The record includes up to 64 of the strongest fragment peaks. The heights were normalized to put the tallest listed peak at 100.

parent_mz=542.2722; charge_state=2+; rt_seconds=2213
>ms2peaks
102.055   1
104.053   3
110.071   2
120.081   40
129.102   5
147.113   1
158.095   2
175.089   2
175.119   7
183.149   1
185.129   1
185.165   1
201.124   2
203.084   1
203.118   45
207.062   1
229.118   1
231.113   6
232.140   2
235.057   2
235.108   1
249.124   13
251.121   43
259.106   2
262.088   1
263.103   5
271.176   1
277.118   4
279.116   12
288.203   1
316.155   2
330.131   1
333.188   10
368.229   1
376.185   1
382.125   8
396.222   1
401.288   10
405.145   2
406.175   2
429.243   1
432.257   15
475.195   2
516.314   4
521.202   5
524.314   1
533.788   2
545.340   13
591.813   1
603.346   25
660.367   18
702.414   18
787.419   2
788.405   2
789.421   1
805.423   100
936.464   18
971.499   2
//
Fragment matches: 175.119 (y1 +R), 288.203 (y2 +L), 401.288 (y3 +I), 516.314 (y4 +D), 603.346 (y5 +S), 702.414 (y6 +V), 805.423 (y7 +C), 936.464 (y8 +M), 279.116 (b2 +FM), 382.125 (b3 +C), 158.095 (y1-NH3), 271.176 (y2-NH3), 787.419 (y7-H2O), 251.121 (a2), 175.089 (int CV-CO), 201.124 (int DI-CO), 203.084 (int CV), 207.062 (int MC-CO), 229.118 (int DI), 235.057 (int MC), 405.145 (int CVSD), 104.053 (imm(M)), 120.081 (imm(F))
Proposed sequence: FMCVSDILR
Probability: 0.99
Formula: C47H78N12O13S2; Calculated monoisotopic mass: 1082.5253 Da; Share of listed intensity explained: 64%; Bonds covered: 8 of 8; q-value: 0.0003; Source protein: DNA topoisomerase (ATP-hydrolyzing) (Amuc_0128, B2ULS8); Residues: 303-311; Protein's organism: Akkermansia muciniphila; Order not shown by the fragments: none

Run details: The sample derives from Akkermansia muciniphila ATCC BAA-835. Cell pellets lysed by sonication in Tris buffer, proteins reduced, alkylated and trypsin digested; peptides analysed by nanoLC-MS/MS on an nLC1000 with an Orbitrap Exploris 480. Recorded for this sample: strain: MucT (ATCC BAA-835); material: cells; medium: basal medium; treatment: vehicle control; time: 21 h. The peptides come from proteins digested with trypsin. Data were collected with HCD fragmentation on Orbitrap Exploris 480.